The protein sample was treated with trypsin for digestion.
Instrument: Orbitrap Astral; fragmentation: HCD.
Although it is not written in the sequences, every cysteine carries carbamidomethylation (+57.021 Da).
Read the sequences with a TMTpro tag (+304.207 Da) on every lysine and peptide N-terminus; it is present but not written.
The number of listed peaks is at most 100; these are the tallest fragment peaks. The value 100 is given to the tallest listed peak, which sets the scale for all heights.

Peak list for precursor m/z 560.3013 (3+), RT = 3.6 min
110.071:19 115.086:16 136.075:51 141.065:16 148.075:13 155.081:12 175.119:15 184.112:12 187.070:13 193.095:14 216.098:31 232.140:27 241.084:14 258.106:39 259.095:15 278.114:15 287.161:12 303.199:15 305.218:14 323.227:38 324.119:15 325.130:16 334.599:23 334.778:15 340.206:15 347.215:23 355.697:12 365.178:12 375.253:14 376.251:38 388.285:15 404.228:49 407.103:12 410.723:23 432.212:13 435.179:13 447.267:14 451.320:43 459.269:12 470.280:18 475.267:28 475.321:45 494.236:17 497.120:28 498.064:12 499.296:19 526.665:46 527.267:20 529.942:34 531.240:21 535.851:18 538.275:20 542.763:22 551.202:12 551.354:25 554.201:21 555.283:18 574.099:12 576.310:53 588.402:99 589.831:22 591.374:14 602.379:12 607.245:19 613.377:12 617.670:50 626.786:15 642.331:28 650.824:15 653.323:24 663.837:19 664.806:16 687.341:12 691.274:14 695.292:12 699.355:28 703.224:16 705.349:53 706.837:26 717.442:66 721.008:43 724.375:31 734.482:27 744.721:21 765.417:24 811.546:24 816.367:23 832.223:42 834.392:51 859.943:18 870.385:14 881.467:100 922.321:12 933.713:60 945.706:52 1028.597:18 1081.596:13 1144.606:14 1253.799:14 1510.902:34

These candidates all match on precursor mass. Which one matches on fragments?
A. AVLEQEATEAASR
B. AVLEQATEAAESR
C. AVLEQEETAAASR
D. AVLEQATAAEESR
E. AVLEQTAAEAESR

Option C. b and y ions with a match: 8 for A, 6 for B, 10 for C, 6 for D and 6 for E.

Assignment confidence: near certain
Fragment assignments: 175.12 (y1), 376.25 (b1), 404.23 (y4), 475.27 (y5), 475.32 (b2), 576.31 (y6), 588.40 (b3), 687.34 (y7-H2O), 705.35 (y7), 717.44 (b4), 834.39 (y8)